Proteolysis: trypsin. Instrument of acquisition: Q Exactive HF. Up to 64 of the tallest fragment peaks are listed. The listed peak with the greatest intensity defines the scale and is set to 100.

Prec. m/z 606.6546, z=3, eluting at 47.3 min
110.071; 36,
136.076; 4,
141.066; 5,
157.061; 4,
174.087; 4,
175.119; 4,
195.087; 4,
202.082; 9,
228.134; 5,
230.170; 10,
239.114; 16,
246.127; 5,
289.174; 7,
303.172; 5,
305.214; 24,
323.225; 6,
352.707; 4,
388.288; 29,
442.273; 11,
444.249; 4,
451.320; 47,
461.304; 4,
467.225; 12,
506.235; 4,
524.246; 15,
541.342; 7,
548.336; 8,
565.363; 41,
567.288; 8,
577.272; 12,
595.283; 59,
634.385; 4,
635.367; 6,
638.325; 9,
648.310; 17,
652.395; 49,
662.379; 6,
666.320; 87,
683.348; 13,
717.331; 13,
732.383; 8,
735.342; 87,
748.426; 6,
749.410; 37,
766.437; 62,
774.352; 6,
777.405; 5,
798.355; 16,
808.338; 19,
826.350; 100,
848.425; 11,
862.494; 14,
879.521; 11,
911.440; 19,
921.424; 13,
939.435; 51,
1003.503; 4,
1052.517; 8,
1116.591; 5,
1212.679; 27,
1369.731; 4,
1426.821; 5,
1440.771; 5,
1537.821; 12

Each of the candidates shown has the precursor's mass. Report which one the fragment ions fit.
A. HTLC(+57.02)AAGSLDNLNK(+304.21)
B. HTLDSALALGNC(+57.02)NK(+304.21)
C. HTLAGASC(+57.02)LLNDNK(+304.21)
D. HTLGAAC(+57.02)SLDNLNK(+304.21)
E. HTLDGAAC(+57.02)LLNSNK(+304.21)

Answer: E, HTLDGAAC(+57.02)LLNSNK(+304.21). How many b and y ions does each candidate match? 5 for A, 4 for B, 6 for C, 5 for D and 13 for E.

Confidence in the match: high
Identified fragments: 451.320: y1, 565.363: y2, 652.395: y3, 766.437: y4, 879.521: y5, 239.114: b2, 467.225: b4, 524.246: b5, 595.283: b6, 666.320: b7, 826.350: b8, 939.435: b9, 1052.517: b10, 548.336: y2-NH3, 634.385: y3-H2O, 635.367: y3-NH3, 748.426: y4-H2O, 749.410: y4-NH3, 862.494: y5-NH3, 506.235: b5-H2O, 577.272: b6-H2O, 648.310: b7-H2O, 808.338: b8-H2O, 921.424: b9-H2O, 567.288: a6, 638.325: a7, 798.355: a8, 911.440: a9, 174.087: int NS-CO, 202.082: int NS, 228.134: int LN, 110.071: imm. H, 305.214: whole tag